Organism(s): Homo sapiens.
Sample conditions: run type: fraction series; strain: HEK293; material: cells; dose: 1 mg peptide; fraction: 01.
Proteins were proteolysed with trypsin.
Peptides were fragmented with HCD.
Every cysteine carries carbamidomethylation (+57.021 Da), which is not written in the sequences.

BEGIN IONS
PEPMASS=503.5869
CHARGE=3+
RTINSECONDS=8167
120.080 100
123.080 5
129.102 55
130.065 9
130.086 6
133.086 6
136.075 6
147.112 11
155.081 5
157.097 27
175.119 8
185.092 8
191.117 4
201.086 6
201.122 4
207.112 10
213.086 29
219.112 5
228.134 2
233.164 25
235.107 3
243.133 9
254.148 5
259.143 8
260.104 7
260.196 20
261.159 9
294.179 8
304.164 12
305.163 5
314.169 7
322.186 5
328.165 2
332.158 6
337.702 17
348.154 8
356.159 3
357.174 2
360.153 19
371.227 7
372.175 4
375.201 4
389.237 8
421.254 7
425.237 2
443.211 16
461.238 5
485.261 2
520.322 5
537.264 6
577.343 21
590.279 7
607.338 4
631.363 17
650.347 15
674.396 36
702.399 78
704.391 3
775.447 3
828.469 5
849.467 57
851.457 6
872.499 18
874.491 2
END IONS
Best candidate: (carb)-SFPDFPTPGVVFR
P(correct): 0.99
Runners-up: none in contention
Calculated monoisotopic mass: 1507.7460 Da
Intensity explained: 31%
Backbone bonds with an ion: 8 of 12
Protein: Adenine phosphoribosyltransferase (APRT, P07741)
Location: 15-27
Species: Homo sapiens
Observed mass: 1507.739 Da
Order not shown by the fragments: S1-F5
Labelled peaks:
- 120.080: immonium F
- 175.119: y1
- 254.148: internal PGV
- 260.104: b2-H2O
- 305.163: y2-NH3
- 322.186: y2
- 337.702: y6^2+
- 360.153: internal FPD
- 421.254: y3
- 520.322: y4
- 577.343: y5
- 674.396: y6
- 775.447: y7
- 872.499: y8